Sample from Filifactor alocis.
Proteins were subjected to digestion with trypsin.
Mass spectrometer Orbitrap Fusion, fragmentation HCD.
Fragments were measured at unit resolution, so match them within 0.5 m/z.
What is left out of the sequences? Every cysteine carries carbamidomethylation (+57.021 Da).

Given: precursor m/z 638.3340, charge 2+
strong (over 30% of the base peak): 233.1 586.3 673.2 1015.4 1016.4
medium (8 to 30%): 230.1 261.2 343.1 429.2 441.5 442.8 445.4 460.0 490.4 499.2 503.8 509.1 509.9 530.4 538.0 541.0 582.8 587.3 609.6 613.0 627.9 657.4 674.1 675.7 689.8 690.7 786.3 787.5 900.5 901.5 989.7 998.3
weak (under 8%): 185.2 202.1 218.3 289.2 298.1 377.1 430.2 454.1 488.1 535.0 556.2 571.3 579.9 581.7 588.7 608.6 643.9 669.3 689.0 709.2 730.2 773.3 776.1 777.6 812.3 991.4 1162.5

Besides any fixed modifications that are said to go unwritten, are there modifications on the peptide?
The answer is no.

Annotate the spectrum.
218.3: y2 +AK
289.2: y3 +A
586.3: y6 +PAE
673.2: y7 +S
786.3: y8 +L
900.5: y9 +N
1015.4: y10 +D
1162.5: y11 +F
581.7: y11²⁺
261.2: b2 +LF
233.1: a2
587.3: y6 iso1
674.1: y7 iso1
1016.4: y10 iso1

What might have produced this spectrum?
LFDNLSPAEAAK
Certainty: 0.99

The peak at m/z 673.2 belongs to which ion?
The ion y7 gives the peak at m/z 673.2; it corresponds to the last 7 residues (SPAEAAK), charge 1+.

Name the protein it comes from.
Electron transfer flavoprotein small subunit (HMPREF0389_00743, D6GPX0), residues 237 to 248.

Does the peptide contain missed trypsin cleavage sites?
There are none.

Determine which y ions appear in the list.
y2, y3, y6, y7, y8, y9, y10 and y11.